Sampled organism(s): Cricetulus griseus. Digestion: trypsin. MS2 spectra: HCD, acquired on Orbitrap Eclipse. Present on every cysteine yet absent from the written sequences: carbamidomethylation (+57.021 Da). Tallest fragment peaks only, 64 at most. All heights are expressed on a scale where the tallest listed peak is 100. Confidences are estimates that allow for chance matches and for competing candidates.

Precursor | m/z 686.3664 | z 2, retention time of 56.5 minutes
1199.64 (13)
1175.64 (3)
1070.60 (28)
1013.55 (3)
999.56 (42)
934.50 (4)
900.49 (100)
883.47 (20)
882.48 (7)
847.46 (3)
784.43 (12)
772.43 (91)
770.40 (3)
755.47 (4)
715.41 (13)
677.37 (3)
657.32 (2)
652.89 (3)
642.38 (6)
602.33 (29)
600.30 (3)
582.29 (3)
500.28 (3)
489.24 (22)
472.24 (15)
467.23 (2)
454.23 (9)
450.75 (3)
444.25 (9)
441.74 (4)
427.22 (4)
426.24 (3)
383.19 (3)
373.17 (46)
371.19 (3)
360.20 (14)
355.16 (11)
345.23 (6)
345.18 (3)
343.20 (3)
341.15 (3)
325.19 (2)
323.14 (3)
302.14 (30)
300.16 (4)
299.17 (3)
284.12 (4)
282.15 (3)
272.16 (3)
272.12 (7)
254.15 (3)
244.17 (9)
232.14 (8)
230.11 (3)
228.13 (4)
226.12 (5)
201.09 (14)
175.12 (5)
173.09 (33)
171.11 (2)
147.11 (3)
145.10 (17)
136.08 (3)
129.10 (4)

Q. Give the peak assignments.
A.
y1 +R 175.12
y2 +G 232.14
y3 +Q 360.20
y4 +E 489.24
y5 +L 602.33
y6 +L 715.41
y7 +G 772.43
y8 +Q 900.49
y8++ 450.75
y9 +V 999.56
y9++ 500.28
y10 +A 1070.60
y11 +E 1199.64
b2 +TA 173.09
b3 +E 302.14
b4 +A 373.17
b5 +V 472.24
b6 +Q 600.30
b7 +G 657.32
b8 +L 770.40
y8-H2O 882.48
y8-NH3 883.47
y8-H2O++ 441.74
b3-H2O 284.12
b4-H2O 355.16
b5-H2O 454.23
b6-H2O 582.29
a2 145.10
a4 345.18
a5 444.25
AV internal 171.11
AE internal 201.09
VQ internal 228.13
AEA internal 272.12
EAV-H2O internal 282.15
AVQ internal 299.17
EAV internal 300.16
LEQ internal 371.19

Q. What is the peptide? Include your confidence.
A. TAEAVQGLLEQGR, probability 99%

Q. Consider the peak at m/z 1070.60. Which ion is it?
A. m/z 1070.60, ion y10, the last 10 residues (AVQGLLEQGR), charge 1+.

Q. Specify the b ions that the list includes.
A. b2, b3, b4, b5, b6, b7 and b8.